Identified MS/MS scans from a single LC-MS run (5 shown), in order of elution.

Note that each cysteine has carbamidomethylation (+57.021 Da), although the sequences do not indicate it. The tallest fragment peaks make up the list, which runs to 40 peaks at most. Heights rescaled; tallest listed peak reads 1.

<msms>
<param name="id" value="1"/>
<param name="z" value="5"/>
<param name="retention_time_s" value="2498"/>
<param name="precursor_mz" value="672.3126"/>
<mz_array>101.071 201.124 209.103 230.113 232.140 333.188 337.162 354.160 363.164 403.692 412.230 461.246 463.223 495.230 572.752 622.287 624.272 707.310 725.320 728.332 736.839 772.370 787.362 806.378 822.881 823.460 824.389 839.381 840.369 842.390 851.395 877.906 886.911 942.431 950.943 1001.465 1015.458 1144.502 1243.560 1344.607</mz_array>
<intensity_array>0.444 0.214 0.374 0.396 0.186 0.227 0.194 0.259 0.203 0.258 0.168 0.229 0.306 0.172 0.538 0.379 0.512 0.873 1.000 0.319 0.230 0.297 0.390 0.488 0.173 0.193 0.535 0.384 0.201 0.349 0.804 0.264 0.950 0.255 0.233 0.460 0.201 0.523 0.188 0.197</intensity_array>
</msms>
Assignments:
mz,ion
232.140,y2
333.188,y3
461.246,y4
772.370,y7
1015.458,y9
1144.502,y10
572.752,y10++
1243.560,y11
622.287,y11++
1344.607,y12
736.839,y13++
787.362,y14++
822.881,y15++
851.395,y16++
886.911,y17++
950.943,y18++
1001.465,y19++
209.103,b2
337.162,b3
495.230,b5
624.272,b6
725.320,b7
363.164,b7++
824.389,b8
463.223,b9++
728.332,y13-NH3++
842.390,y16-H2O++
877.906,y17-H2O++
942.431,y18-NH3++
707.310,b7-H2O
354.160,b7-H2O++
806.378,b8-H2O
403.692,b8-H2O++
201.124,int TV
230.113,int QT
101.071,imm. Q
Peptide matches: {"AHQTGETVTGSGTQTQAGATQTVEQDSSHQTGR via the M+1 peak": "probable"}
Bond coverage: 22 of 32
Protein: Cornulin (CRNN, Q9UBG3)
Protein positions: 220-252
Species: Homo sapiens

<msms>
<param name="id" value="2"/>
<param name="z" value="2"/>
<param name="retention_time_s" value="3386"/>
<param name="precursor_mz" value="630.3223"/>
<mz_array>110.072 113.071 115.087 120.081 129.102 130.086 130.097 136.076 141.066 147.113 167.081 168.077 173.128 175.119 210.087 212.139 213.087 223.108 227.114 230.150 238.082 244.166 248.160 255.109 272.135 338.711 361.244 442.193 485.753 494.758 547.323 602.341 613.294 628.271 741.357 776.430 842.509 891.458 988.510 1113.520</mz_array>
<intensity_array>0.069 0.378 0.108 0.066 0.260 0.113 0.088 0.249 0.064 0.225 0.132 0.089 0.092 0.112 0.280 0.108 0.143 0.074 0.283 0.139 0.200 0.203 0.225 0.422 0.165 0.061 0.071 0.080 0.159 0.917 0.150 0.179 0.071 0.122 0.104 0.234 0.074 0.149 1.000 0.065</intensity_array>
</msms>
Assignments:
mz,ion
147.113,y1
248.160,y2
361.244,y3
547.323,y4
776.430,y6
891.458,y7
988.510,y8
494.758,y8++
272.135,b2
129.102,y1-H2O
130.086,y1-NH3
230.150,y2-H2O
485.753,y8-H2O++
255.109,b2-NH3
130.097,a1
213.087,int PD
442.193,int PDTQ
628.271,int PDTQW
741.357,int PDTQWI
Peptide matches: {"R[+0.9840]NPDTQWITK": "probable", "RN[+0.9840]PDTQWITK": "outside chance"}
Localization is not certain.
Bond coverage: 7 of 9
Protein: Large ribosomal subunit protein eL15 (RPL15, P61313)
Protein positions: 144-153
Species: Homo sapiens

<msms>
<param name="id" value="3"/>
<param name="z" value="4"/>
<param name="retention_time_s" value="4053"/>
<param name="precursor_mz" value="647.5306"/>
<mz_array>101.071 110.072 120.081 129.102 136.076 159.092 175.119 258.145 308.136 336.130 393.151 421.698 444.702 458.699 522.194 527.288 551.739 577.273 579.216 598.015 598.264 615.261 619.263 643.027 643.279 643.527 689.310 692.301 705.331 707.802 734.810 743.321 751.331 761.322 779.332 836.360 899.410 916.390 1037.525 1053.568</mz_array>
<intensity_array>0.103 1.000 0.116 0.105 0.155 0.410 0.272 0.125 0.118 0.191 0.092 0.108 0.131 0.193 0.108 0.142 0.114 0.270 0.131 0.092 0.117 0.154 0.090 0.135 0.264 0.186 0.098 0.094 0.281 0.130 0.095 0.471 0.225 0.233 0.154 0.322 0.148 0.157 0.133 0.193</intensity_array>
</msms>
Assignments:
mz,ion
175.119,y1
577.273,y4
705.331,y5
421.698,y6++
899.410,y7
643.279,y10++
707.802,y11++
743.321,y12++
836.360,y13++
689.310,y17+++
751.331,y19+++
598.015,y20++++
336.130,b3
393.151,b4
522.194,b5
579.216,b6
692.301,b7
779.332,b8
916.390,b9
458.699,b9++
551.739,b10++
734.810,y12-NH3++
761.322,b8-H2O
308.136,a3
643.027,p-H2O++++
258.145,int GLS
101.071,imm. Q
110.072,imm. H
159.092,imm. W
598.264,y20++++ M+1
Peptide matches: {"[-17.0265]-QSHGEGLSHWAEEEQGHQTWDR": "secure"}
Bond coverage: 16 of 21
Protein: Repetin (RPTN, Q6XPR3)
Protein positions: 695-716
Species: Homo sapiens

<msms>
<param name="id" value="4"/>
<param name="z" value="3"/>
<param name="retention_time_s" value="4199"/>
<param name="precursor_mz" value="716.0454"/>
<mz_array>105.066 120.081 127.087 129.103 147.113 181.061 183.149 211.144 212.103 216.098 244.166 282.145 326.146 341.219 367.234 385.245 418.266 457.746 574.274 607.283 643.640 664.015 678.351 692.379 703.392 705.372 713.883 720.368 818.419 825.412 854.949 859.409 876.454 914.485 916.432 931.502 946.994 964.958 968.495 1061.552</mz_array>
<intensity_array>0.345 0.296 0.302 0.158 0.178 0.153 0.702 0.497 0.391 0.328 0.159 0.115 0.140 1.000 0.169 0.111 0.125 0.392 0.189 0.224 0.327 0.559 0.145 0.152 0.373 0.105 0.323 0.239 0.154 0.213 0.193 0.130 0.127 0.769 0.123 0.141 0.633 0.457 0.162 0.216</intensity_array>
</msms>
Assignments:
mz,ion
147.113,y1
244.166,y2
341.219,y3
703.392,y6
914.485,y8
457.746,y8++
1061.552,y9
692.379,y12++
854.949,y15++
946.994,y17++
664.015,y18+++
129.103,a1
282.145,int PPS
326.146,int PNN
574.274,int PNPHQ
607.283,int PPSPNN
120.081,imm. F
Peptide matches: {"[+43.0058]-LPPSPNNPPKFPNPHQPPK": "probable", "LPPSPNNPPK[+43.0058]FPNPHQPPK": "outside chance"}
Localization is not certain.
Bond coverage: 10 of 18
Protein: Mucin-7 (MUC7, Q8TAX7)
Protein positions: 74-92
Species: Homo sapiens

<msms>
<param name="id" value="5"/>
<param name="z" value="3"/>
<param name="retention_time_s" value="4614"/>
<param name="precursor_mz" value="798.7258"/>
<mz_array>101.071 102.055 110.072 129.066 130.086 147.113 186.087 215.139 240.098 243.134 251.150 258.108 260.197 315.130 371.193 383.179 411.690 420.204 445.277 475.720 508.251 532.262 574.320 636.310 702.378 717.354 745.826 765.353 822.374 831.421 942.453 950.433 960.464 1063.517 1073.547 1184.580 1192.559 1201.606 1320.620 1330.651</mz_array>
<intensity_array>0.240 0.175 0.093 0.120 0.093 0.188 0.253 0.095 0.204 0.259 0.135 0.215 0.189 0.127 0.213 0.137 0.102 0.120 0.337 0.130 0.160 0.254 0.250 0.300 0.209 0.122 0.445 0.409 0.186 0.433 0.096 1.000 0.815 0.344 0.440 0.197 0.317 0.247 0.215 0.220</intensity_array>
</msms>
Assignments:
mz,ion
147.113,y1
260.197,y2
445.277,y4
574.320,y5
702.378,y6
831.421,y7
960.464,y8
1073.547,y9
1201.606,y10
1330.651,y11
251.150,b2
508.251,b4
636.310,b5
765.353,b6
383.179,b6++
822.374,b7
411.690,b7++
950.433,b8
475.720,b8++
1063.517,b9
532.262,b9++
1192.559,b10
1320.620,b11
717.354,b12++
130.086,y1-NH3
942.453,y8-H2O
1184.580,y10-NH3
186.087,int GQ
215.139,int LE-CO
240.098,int EQ-H2O
243.134,int LE
258.108,int EQ
315.130,int QEG
371.193,int LEQ
101.071,imm. Q
102.055,imm. E
110.072,imm. H
Peptide matches: {"HLEQQEGQLEQLEEQEGQLK via the M+1 peak": "probable"}
Bond coverage: 16 of 19
Protein: Involucrin (IVL, P07476)
Protein positions: 325-344
Species: Homo sapiens

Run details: The origin of the sample is Homo sapiens. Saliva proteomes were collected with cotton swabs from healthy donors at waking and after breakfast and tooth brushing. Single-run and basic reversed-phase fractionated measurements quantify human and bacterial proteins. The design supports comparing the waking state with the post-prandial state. The sample: material: saliva; clinical group: healthy; fraction: 5. The digesting enzyme was trypsin. Tandem mass spectra were obtained by HCD.